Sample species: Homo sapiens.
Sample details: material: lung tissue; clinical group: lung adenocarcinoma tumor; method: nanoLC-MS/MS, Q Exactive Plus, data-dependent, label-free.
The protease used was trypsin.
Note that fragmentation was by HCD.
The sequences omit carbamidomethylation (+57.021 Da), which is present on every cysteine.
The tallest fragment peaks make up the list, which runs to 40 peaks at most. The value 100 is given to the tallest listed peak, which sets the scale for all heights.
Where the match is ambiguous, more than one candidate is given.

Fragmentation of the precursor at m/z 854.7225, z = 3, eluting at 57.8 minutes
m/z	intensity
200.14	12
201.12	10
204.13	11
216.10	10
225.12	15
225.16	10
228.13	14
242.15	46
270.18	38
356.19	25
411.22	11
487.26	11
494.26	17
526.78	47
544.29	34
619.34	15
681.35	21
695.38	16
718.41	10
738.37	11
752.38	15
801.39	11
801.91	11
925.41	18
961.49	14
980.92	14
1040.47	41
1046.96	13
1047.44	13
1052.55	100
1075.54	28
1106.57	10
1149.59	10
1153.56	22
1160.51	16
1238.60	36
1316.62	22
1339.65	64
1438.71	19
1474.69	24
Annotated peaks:
* 204.13 = y2
* 225.12 = b2-NH3
* 242.15 = b2
* 356.19 = b3
* 487.26 = y4
* 544.29 = y5
* 681.35 = y6
* 752.38 = y7
* 925.41 = y16^2+
* 980.92 = y17-NH3^2+
* 1040.47 = y9
* 1046.96 = y18^2+
* 1153.56 = y10
* 1160.51 = y20^2+
* 1316.62 = y11
* 1474.69 = y13
Proposed peptide: IQNLDQSCQGTYICQAHGPWGK as its M+1 isotope (highly likely)
Modified residues: only the fixed ones; Elemental formula: C109H165N33O35S2; Backbone bonds with an ion: 13 of 21; Source protein: Basement membrane-specific heparan sulfate proteoglycan core protein (HSPG2, P98160); Location: 3453-3474; Precursor neutral mass: 2561.146 Da (M+1 peak)